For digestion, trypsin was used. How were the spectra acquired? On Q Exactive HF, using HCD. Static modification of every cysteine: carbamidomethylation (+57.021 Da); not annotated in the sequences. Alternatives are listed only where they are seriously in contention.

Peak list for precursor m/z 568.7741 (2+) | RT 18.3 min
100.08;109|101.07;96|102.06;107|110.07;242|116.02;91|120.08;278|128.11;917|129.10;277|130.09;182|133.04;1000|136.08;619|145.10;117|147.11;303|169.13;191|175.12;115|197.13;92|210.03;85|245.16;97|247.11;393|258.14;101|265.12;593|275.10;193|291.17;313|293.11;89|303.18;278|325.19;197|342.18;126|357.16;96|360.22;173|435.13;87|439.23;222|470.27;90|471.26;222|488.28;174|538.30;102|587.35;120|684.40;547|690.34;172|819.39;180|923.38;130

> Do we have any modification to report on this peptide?
None.

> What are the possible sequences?
EYCPVQNVK
Assignment confidence: 0.99
Competing matches: -

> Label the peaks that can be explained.
147.11 -> y1 | 360.22 -> y3 | 488.28 -> y4 | 587.35 -> y5 | 684.40 -> y6 | 293.11 -> b2 | 129.10 -> y1-H2O | 130.09 -> y1-NH3 | 470.27 -> y4-H2O | 471.26 -> y4-NH3 | 275.10 -> b2-H2O | 435.13 -> b3-H2O | 102.06 -> a1 | 265.12 -> a2 | 325.19 -> int. PVQ | 342.18 -> int. VQN | 357.16 -> int. CPV | 439.23 -> int. PVQN | 538.30 -> int. PVQNV | 101.07 -> imm(Q) | 133.04 -> imm(C(cam)) | 136.08 -> imm(Y)

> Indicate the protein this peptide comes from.
Prolyl endopeptidase (PHATRDRAFT_24161, B7GEE0), residues 732 to 740.

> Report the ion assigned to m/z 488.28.
The peak at m/z 488.28 is y4: the last 4 residues (QNVK), charge 1+.

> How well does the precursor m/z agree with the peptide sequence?
m/z calculated: 568.7739. Resulting error: +0.4 ppm.